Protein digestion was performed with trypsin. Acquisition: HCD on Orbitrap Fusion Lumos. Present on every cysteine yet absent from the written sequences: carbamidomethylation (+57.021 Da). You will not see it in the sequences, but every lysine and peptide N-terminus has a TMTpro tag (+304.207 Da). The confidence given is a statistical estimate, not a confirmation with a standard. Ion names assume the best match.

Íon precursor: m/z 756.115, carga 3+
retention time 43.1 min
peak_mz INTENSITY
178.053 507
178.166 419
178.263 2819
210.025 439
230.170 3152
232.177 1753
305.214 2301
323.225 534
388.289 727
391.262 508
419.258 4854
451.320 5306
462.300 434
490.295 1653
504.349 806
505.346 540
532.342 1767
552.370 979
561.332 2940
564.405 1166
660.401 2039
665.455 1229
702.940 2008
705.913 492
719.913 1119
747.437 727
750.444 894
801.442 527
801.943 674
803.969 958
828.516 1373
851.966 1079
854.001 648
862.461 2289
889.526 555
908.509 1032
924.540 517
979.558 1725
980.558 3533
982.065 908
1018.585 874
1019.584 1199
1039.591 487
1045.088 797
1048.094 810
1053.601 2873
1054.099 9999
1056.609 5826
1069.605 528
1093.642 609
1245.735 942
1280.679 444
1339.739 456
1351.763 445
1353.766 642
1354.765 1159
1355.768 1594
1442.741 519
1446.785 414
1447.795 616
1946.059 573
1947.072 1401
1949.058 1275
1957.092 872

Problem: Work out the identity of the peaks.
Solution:
y1: 451.32
b1: 419.26
b3: 561.33
cleaved tag: 305.21
b6: 862.46
b4: 660.40
y7^2: 702.94
b2: 490.30
y4: 828.52
y3: 665.46
y2: 564.41
b9^2: 719.91
b11^2: 851.97
b12^2: 908.51
y9^2: 803.97
p-NH3^3: 750.44
b5: 747.44
b10^2 iso1: 801.94
b10^2: 801.44
y12^2: 924.54
a1: 391.26
a2: 462.30

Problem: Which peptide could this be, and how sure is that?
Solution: NAAVSDSGKYTIK, probability 0.99